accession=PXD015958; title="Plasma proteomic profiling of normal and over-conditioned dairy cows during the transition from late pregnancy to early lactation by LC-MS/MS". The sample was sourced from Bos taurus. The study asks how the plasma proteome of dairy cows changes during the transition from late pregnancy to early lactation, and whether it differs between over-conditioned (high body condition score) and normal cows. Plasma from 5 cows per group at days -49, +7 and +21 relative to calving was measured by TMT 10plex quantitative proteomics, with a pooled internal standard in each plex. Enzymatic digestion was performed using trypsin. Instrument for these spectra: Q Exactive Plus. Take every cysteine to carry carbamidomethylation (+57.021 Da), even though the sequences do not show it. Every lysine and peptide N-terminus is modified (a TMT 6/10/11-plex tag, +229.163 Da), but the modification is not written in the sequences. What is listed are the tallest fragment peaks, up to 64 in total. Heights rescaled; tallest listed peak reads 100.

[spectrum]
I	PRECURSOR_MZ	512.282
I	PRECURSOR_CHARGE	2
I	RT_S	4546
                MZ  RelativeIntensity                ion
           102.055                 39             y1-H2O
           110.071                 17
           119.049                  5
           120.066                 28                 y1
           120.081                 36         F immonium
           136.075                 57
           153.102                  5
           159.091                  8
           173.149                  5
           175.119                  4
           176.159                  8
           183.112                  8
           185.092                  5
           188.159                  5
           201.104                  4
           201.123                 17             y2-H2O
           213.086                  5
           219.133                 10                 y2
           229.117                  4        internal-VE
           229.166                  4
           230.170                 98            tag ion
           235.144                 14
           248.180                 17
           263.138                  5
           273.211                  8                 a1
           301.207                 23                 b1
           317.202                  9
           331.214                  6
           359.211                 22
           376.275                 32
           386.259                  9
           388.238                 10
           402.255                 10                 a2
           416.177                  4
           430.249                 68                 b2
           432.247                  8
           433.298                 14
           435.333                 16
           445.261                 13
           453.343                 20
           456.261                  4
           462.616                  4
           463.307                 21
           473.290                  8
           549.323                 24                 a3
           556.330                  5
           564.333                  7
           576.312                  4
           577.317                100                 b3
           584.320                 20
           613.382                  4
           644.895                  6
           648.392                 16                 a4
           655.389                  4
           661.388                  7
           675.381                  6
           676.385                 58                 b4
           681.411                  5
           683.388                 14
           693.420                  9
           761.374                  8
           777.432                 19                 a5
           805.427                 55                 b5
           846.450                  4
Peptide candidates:
#1 AEFVEVT 98%
Modifications: only the fixed ones | Calculated mass: 1022.5487 Da | Backbone bonds with an ion: 6 of 6 | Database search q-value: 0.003 | Order taken from the database: none